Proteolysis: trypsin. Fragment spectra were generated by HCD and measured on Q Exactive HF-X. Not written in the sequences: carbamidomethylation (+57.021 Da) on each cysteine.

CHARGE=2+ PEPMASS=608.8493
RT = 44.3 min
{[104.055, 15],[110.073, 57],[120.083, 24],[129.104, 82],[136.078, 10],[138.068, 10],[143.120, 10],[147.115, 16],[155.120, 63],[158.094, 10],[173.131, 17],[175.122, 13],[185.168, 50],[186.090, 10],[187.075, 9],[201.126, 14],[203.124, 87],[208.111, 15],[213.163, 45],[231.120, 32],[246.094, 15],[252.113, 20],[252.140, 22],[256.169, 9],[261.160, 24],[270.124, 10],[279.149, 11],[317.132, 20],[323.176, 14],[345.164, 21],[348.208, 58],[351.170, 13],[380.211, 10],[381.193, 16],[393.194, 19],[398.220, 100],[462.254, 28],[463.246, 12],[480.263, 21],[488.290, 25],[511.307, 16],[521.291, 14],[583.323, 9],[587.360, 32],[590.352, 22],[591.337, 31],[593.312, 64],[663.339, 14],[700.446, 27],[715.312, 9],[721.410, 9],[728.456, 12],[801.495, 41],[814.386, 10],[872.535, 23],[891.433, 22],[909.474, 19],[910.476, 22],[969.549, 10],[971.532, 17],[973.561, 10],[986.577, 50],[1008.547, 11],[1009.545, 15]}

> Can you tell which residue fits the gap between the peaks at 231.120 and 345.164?
The spacing of 114.044 matches asparagine (N), whose residue mass is 114.043.

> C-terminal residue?
Residue: lysine (K).

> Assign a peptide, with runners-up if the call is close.
VMNATLVNNLK
How sure: 99%
Close rivals: nothing close

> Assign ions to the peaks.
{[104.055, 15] [imm. M],[110.073, 57] [n/a],[120.083, 24] [n/a],[129.104, 82] [y1-H2O],[136.078, 10] [n/a],[138.068, 10] [n/a],[143.120, 10] [n/a],[147.115, 16] [y1],[155.120, 63] [n/a],[158.094, 10] [n/a],[173.131, 17] [n/a],[175.122, 13] [n/a],[185.168, 50] [n/a],[186.090, 10] [n/a],[187.075, 9] [n/a],[201.126, 14] [n/a],[203.124, 87] [a2],[208.111, 15] [n/a],[213.163, 45] [n/a],[231.120, 32] [b2],[246.094, 15] [n/a],[252.113, 20] [n/a],[252.140, 22] [n/a],[256.169, 9] [n/a],[261.160, 24] [n/a],[270.124, 10] [n/a],[279.149, 11] [n/a],[317.132, 20] [int. MNA],[323.176, 14] [n/a],[345.164, 21] [b3],[348.208, 58] [n/a],[351.170, 13] [n/a],[380.211, 10] [n/a],[381.193, 16] [n/a],[393.194, 19] [n/a],[398.220, 100] [n/a],[462.254, 28] [n/a],[463.246, 12] [n/a],[480.263, 21] [n/a],[488.290, 25] [y4],[511.307, 16] [n/a],[521.291, 14] [n/a],[583.323, 9] [n/a],[587.360, 32] [y5],[590.352, 22] [n/a],[591.337, 31] [n/a],[593.312, 64] [n/a],[663.339, 14] [n/a],[700.446, 27] [y6],[715.312, 9] [n/a],[721.410, 9] [n/a],[728.456, 12] [n/a],[801.495, 41] [y7],[814.386, 10] [n/a],[872.535, 23] [y8],[891.433, 22] [n/a],[909.474, 19] [n/a],[910.476, 22] [n/a],[969.549, 10] [y9-NH3],[971.532, 17] [n/a],[973.561, 10] [n/a],[986.577, 50] [y9],[1008.547, 11] [n/a],[1009.545, 15] [n/a]}